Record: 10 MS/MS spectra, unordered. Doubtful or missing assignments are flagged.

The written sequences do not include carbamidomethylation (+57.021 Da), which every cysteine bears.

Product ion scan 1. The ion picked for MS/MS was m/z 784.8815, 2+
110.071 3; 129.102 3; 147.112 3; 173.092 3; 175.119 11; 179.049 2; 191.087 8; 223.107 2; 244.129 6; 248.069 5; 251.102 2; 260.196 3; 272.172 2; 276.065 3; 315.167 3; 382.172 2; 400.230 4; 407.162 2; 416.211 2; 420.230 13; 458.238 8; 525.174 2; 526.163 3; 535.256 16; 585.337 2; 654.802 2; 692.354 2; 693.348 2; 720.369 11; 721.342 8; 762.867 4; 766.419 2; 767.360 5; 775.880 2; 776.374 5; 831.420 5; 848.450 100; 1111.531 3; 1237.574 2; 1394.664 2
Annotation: Imm-H at 110.071, b2 at 173.092, y1 at 175.119, b3 at 244.129, b4 at 315.167, y7-NH3++ at 416.211, y4 at 458.238, y12-NH3++ at 654.802, prec-H2O++ at 775.880, prec-NH3++ at 776.374, y7-NH3 at 831.420, y7 at 848.450, b11 at 1111.531, y11-NH3 at 1237.574
Sequence: TAAAFGSDPHRPGER
Chance of being right: 0.90
Competing matches: none in contention

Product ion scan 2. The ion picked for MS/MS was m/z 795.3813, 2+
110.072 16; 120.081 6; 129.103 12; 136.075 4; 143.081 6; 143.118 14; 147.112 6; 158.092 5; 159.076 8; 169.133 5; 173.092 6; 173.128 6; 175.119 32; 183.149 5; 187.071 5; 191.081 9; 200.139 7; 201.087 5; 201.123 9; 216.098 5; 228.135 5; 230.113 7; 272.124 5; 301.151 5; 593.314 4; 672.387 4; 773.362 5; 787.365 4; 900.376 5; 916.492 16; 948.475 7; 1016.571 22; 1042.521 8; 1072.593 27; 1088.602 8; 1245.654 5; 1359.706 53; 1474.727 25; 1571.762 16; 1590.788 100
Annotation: y1-NH3 at 158.092, b2 at 159.076, y1 at 175.119, b3 at 230.113, b4 at 301.151
Sequence: TGAASVDM[+15.9949]LDVNPQR
Chance of being right: 0.90
Competing matches: none in contention

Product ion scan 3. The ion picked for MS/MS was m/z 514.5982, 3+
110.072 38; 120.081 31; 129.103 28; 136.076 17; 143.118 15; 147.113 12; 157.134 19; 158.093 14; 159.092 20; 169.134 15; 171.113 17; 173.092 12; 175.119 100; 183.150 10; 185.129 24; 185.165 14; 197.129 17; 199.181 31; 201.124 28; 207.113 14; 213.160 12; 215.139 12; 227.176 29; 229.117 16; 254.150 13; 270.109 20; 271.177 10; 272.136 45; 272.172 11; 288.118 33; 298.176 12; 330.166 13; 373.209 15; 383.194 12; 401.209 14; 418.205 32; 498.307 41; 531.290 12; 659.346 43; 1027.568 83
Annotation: y1-NH3 at 158.093, y1 at 175.119, a2 at 201.124, b2 at 229.117, int(PVG) at 254.150, y2-H2O at 272.136, int(DLT) at 330.166, int(EPVG) at 383.194, y4 at 418.205, y5 at 531.290, y7 at 659.346
Sequence: LDLTDEPVGAIGADR
Chance of being right: 0.90
Competing matches: none in contention

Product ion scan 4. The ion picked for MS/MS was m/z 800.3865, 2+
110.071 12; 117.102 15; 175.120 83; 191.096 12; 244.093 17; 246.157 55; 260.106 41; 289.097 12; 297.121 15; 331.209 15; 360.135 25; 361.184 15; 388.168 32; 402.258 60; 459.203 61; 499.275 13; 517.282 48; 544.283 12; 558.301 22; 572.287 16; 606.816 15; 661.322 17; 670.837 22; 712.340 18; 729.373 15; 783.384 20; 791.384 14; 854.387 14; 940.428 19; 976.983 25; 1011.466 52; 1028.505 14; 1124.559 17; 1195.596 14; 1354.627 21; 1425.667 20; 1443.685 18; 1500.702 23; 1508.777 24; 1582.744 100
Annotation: y1 at 175.120, b2 at 260.106, int(CQ) at 289.097, int(CQA) at 360.135, b3 at 388.168, y3 at 402.258, b4 at 459.203, y4-H2O at 499.275, y4 at 517.282, b5 at 572.287, y11++ at 606.816, y12++ at 670.837, y6-NH3 at 712.340, y6 at 729.373, prec-H2O++ at 791.384, b8-NH3 at 854.387, y8-NH3 at 940.428, y9-NH3 at 1011.466, y9 at 1028.505, y10-NH3 at 1124.559, y11-NH3 at 1195.596, b13 at 1425.667, y13 at 1500.702
Sequence: VCQAIANNPDDARR
Chance of being right: 0.99
Competing matches: none in contention

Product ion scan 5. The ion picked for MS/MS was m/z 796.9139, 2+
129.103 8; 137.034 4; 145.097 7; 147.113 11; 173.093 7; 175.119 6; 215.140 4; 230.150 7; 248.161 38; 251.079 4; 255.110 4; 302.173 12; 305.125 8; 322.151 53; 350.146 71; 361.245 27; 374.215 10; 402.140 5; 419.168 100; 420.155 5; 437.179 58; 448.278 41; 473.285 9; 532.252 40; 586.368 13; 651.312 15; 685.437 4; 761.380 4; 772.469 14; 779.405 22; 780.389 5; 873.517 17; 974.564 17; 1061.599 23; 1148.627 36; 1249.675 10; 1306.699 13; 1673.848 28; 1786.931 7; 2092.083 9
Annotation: a2 at 145.097, b2 at 173.093, y1 at 175.119, y4 at 374.215, y5 at 473.285, y6 at 586.368, y7 at 685.437, y8 at 772.469, y9 at 873.517, y10 at 974.564, y11 at 1061.599, y12 at 1148.627, y13 at 1249.675, y14 at 1306.699
Sequence: TANGTSSTTSVIVAGAR
Chance of being right: 0.99
Competing matches: none in contention

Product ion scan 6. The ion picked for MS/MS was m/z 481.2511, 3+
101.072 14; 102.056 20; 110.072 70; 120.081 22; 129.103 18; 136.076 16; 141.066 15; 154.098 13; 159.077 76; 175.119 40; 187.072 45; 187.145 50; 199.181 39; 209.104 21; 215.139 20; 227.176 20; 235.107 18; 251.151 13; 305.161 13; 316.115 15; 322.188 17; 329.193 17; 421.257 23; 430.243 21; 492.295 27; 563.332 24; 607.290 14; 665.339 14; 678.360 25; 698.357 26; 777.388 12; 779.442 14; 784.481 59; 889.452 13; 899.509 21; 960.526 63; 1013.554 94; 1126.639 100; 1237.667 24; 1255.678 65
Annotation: Imm-E at 102.056, a2 at 159.077, y1 at 175.119, b2 at 187.072, b3 at 316.115, y3 at 329.193, y7 at 784.481, y8 at 899.509, y9 at 1013.554, y10 at 1126.639, y11-H2O at 1237.667, y11 at 1255.678
Sequence: DAEINDVTVRPGR
Chance of being right: 0.99
Competing matches: none in contention

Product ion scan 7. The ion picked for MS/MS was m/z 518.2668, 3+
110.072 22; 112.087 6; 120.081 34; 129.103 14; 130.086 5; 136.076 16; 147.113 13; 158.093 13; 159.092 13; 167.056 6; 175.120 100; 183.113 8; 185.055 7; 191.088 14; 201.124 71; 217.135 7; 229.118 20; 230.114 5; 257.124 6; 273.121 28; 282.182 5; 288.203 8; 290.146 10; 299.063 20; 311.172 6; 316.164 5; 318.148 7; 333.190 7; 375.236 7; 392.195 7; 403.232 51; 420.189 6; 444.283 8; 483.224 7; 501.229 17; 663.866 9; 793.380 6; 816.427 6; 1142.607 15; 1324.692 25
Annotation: Imm-H at 110.072, y1-H2O at 129.103, y1-NH3 at 130.086, y1 at 147.113, a2 at 201.124, b2 at 229.118, y4 at 444.283, y12 at 1324.692
Sequence: DLDIEHGEVTPSLK
Chance of being right: 0.60
Competing matches: none of these (prob. 0.40)

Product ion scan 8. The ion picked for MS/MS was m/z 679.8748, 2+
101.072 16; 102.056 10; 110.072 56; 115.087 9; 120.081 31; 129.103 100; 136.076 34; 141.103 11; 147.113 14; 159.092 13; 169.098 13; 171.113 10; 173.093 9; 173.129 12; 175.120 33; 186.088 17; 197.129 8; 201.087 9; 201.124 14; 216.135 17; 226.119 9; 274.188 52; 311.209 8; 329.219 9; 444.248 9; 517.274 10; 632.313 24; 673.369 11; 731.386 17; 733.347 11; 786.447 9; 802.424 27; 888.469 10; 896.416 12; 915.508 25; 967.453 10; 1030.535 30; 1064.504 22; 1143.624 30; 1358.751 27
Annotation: Imm-W at 159.092, y1 at 175.120, b2 at 216.135, y2 at 274.188, b3-H2O at 311.209, b3 at 329.219, b4 at 444.248, y5 at 632.313, y6 at 731.386, y7 at 802.424, y8 at 915.508, y9 at 1030.535, y10 at 1143.624, prec at 1358.751
Sequence: SKLDLAVWGDVR
Chance of being right: 0.99
Competing matches: none in contention

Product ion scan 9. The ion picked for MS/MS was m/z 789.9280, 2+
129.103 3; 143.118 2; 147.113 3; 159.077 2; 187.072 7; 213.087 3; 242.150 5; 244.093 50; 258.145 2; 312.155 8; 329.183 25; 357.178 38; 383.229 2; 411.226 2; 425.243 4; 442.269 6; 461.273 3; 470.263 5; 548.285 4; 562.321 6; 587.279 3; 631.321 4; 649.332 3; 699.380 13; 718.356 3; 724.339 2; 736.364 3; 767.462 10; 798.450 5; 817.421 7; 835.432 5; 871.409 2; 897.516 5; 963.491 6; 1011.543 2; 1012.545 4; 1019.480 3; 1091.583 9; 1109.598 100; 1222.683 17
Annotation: y1-H2O at 129.103, y1 at 147.113, a2 at 159.077, b2 at 187.072, int(PD) at 213.087, int(AGL) at 242.150, b3 at 244.093, y2-NH3 at 258.145, int(PDV) at 312.155, a4 at 329.183, b4 at 357.178, int(PDVV) at 411.226, int(LPDV) at 425.243, a5 at 442.269, y4 at 461.273, b5 at 470.263, int(PDVVH) at 548.285, y5 at 562.321, int(PDVVHT) at 649.332, y6 at 699.380, y7 at 798.450, y8 at 897.516, y9 at 1012.545, y10-H2O at 1091.583, y10 at 1109.598, y11 at 1222.683
Sequence: DAGLLPDVVHTSVQK
Chance of being right: 0.99
Competing matches: none in contention

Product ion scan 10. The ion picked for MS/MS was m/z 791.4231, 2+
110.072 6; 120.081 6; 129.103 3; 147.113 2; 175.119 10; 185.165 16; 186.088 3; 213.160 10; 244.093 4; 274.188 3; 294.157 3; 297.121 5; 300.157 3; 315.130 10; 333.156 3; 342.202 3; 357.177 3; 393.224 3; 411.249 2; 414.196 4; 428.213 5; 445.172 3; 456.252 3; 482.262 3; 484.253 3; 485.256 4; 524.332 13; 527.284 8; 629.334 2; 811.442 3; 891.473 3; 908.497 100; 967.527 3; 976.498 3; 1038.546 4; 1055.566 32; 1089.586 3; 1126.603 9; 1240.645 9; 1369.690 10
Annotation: Imm-H at 110.072, Imm-F at 120.081, y1 at 175.119, a2 at 185.165, int(NA) at 186.088, b2 at 213.160, int(EN) at 244.093, y2 at 274.188, int(ENA-H2O) at 297.121, int(ENA) at 315.130, int(NAF) at 333.156, b3 at 342.202, int(IEN) at 357.177, y3 at 411.249, int(IENA) at 428.213, y4 at 524.332, b5 at 527.284, y7 at 811.442, y8-NH3 at 891.473, y8 at 908.497, y9-NH3 at 1038.546, y9 at 1055.566, y10 at 1126.603, y11 at 1240.645, y12 at 1369.690
Sequence: VIENAFPATDIHVR
Chance of being right: 0.99
Competing matches: none in contention

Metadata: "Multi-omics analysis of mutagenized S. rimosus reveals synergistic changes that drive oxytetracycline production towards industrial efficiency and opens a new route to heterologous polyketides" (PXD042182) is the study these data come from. Species: Streptomyces rimosus subsp. rimosus. The digestion used trypsin. Tandem mass spectra were obtained on Q Exactive HF. Note that fragments of known charge are reported as if singly charged.